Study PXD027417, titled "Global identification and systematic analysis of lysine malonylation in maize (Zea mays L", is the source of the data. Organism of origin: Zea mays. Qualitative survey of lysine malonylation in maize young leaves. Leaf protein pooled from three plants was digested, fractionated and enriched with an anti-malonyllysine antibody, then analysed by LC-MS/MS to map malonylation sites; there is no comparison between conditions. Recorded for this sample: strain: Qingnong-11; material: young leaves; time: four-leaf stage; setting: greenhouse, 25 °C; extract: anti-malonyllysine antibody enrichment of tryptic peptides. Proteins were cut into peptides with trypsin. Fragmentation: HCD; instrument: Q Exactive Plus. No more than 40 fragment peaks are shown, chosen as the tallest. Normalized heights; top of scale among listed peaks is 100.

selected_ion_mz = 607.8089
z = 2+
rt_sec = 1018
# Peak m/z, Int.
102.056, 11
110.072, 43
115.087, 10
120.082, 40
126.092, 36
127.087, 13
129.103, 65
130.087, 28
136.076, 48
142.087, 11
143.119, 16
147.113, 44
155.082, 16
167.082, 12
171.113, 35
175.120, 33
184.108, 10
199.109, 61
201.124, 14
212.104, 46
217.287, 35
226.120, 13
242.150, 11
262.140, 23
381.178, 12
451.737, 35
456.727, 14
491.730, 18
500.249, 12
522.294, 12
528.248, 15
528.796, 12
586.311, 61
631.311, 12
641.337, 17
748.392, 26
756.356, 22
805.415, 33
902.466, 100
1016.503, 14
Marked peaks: {"y_1 +K": 147.113, "y_2 +D": 262.140, "y_4 +FI": 522.294, "y_6 +PE": 748.392, "y_7 +G": 805.415, "y_8 +P": 902.466, "y_8++": 451.737, "y_9 +N": 1016.503, "b_2 +TP": 199.109, "y_1-H2O": 129.103, "y_1-NH3": 130.087, "y_9-NH3++": 500.249, "a_2": 171.113, "PG-CO internal": 127.087, "PG internal": 155.082, "PN-CO internal": 184.108, "PN internal": 212.104, "PGPE internal": 381.178, "PGPEF internal": 528.248, "PGPEFI internal": 641.337, "imm E": 102.056, "imm F": 120.082}
Sequences that fit: {"TPNPGPEFIDK": 0.99}
PTMs: none; Formula: C55H83N13O18; Monoisotopic mass: 1213.5979 Da; Error: +4.4 ppm; Bond coverage: 7 of 10; Protein: Chloroplastic lipocalin (CHL, A0A3L6FTB7); Residues: 253-263; Species: Zea mays